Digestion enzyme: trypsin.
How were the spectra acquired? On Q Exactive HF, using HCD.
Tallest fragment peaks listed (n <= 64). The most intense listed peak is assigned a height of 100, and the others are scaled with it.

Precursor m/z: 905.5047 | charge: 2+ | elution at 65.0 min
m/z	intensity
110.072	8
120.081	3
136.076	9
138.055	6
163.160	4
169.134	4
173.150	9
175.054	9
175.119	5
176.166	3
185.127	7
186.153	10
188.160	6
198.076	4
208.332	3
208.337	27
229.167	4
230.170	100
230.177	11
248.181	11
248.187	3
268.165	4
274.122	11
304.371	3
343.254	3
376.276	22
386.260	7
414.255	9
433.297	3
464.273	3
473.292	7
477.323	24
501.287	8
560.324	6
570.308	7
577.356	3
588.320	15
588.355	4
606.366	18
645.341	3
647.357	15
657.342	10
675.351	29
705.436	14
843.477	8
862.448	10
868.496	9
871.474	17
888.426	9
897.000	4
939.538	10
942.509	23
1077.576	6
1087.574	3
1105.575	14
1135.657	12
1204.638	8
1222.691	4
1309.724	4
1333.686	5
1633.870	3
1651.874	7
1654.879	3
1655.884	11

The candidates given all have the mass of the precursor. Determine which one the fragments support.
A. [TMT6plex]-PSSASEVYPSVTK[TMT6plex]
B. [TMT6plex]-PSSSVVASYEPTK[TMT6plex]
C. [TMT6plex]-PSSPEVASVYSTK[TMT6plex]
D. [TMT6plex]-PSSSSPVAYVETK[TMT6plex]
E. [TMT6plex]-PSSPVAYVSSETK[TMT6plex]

D, [TMT6plex]-PSSSSPVAYVETK[TMT6plex]. Matching the b and y ions to the spectrum gives 6 for A, 8 for B, 6 for C, 18 for D and 8 for E.

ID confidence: confident, 99%
Ions assigned: 376.276: y1 +K[TMT6plex] | 477.323: y2 +T | 606.366: y3 +E | 705.436: y4 +V | 868.496: y5 +Y | 939.538: y6 +A | 1135.657: y8 +PV | 1222.691: y9 +S | 1309.724: y10 +S | 414.255: b2 +[TMT6plex]-PS | 501.287: b3 +S | 588.320: b4 +S | 675.351: b5 +S | 871.474: b7 +PV | 942.509: b8 +A | 1105.575: b9 +Y | 1204.638: b10 +V | 1333.686: b11 +E | 588.355: y3-18 | 570.308: b4-18 | 657.342: b5-18 | 386.260: a2 | 473.292: a3 | 560.324: a4 | 647.357: a5 | 843.477: a7 | 1077.576: a9 | 268.165: PVA internal | 136.076: Imm-Y | 230.170: cleaved tag